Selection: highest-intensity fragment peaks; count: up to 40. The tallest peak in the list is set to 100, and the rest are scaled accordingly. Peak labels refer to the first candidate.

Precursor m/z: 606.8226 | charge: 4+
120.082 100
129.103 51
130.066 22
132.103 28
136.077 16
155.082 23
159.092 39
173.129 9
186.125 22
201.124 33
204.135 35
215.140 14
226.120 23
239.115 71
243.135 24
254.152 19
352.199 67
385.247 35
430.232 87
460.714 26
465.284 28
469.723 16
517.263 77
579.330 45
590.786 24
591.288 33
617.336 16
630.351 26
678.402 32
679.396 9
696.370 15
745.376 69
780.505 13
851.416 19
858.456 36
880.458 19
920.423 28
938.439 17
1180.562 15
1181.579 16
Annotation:
mz,ion
204.135,y2 +GK
430.232,y4 +PE
517.263,y5 +S
630.351,y6 +I
745.376,y7 +D
858.456,y8 +L
239.115,b2 +TH
352.199,b3 +L
465.284,b4 +I
579.330,b5 +N
678.402,b6 +V
880.458,b8 +SD
617.336,b11 2+ +KPQ
129.103,y1-H2O
186.125,y2-H2O
173.129,int(IS-CO)
201.124,int(IS)
226.120,int(PQ)
120.082,imm. F
159.092,imm. W
Rank 1: THLINVSDKPQWFLDISPEGK, probability 0.99
Mods: none | Mass error: +5.3 ppm | Intensity explained: 68% | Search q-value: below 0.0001 | Observed mass: 2423.261 Da | Residues the ladder does not order: T1-H2, S7-D8, K9-Q11, W12-F13, P18-E19, G20-K21

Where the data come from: The biological material was derived from Arabidopsis thaliana. Sample details: strain: Col-0; genotype: wild type; material: seedlings (cotyledons); treatment: lincomycin; time: 6 days after sowing; extract: soluble protein fraction. Peptides were generated by digestion with trypsin. Instrument: Q Exactive.